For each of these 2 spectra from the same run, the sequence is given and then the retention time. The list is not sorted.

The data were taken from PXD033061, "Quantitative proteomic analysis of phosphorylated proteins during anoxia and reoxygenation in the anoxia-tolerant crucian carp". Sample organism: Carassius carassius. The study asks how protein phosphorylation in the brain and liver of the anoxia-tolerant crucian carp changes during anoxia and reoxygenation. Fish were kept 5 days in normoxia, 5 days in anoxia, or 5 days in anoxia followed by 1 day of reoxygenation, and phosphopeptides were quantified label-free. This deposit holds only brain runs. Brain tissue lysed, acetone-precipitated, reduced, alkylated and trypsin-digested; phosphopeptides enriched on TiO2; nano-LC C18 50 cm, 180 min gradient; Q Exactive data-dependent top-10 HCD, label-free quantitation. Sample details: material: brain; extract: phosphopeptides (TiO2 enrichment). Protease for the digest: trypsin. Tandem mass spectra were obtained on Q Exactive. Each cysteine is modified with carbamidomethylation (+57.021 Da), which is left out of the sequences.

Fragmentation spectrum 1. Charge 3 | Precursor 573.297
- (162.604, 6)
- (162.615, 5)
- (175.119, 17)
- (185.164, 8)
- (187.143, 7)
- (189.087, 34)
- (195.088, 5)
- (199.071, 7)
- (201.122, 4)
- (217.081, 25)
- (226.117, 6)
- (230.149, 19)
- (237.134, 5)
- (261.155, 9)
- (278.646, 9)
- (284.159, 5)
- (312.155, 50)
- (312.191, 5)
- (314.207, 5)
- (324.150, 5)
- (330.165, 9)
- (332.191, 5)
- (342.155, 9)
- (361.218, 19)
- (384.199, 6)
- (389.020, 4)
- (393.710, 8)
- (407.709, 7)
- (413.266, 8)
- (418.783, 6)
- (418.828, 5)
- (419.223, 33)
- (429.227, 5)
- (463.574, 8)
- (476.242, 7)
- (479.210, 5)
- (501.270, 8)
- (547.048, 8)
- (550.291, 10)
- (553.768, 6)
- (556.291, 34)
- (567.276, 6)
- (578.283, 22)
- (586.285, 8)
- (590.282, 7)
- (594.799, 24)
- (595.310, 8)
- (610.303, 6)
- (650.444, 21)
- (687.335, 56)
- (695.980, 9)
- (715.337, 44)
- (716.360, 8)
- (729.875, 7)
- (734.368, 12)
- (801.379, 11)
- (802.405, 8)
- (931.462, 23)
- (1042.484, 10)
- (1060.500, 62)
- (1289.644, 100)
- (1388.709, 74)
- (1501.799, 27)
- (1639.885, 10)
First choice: DTLVTKEEFVHSANK
Confidence: high
Alternatives: nothing close
Peak labels:
a2+: 189.087
b2-H2O+: 199.071
int(VT): 201.122
b2+: 217.081
int(TK): 230.149
int(VH): 237.134
y2+: 261.155
y5++: 278.646
b3-H2O+: 312.155
int(TLV): 314.207
b3+: 330.165
y3+: 332.191
int(FVH): 384.199
y4+: 419.223
b4+: 429.227
y12+++: 463.574
y13+++: 501.270
y5+: 556.291
y10-NH3++: 586.285
y10++: 594.799
y7+: 802.405
y8+: 931.462
y9-H2O+: 1042.484
y9+: 1060.500
y11+: 1289.644
y12+: 1388.709
y13+: 1501.799
Retention time: 33.5 min

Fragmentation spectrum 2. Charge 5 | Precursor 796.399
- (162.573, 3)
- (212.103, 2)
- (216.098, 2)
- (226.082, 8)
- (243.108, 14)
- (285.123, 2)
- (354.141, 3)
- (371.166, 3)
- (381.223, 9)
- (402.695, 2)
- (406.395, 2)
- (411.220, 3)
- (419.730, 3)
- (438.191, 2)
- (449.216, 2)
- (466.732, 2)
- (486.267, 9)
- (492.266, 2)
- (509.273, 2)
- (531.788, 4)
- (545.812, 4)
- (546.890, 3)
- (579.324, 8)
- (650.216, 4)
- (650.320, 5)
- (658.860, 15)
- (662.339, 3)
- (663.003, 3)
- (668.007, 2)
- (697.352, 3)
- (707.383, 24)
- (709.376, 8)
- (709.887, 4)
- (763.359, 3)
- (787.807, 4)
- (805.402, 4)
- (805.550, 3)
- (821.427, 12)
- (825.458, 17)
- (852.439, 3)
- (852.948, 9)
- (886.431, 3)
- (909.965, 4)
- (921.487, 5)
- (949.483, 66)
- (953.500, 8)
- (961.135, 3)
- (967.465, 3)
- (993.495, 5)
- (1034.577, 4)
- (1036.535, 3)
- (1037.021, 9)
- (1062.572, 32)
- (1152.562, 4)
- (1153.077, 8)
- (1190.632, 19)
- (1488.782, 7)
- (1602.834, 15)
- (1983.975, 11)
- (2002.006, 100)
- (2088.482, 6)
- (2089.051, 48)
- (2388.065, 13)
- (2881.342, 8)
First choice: [Gln->pyro-Glu]-QIRPTQNQIQNQNQSQSPSNTNATPEHKPNKPQNK
Confidence: high
Alternatives: nothing close
Peak labels:
int(PN): 212.103
int(QS): 216.098
int(QN): 243.108
int(QNQ): 371.166
b3+: 381.223
b7++: 411.220
b8-NH3++: 466.732
y4+: 486.267
b9++: 531.788
y9++: 545.812
b5+: 579.324
y11++: 658.860
y18+++: 668.007
b6+: 707.383
y12++: 709.376
b7+: 821.427
y7+: 825.458
y15++: 852.439
a8+: 921.487
b8+: 949.483
a9+: 1034.577
b9+: 1062.572
y21++: 1152.562
b10+: 1190.632
y13+: 1488.782
y14+: 1602.834
y18-H2O+: 1983.975
y18+: 2002.006
y19+: 2089.051
Retention time: 17.9 min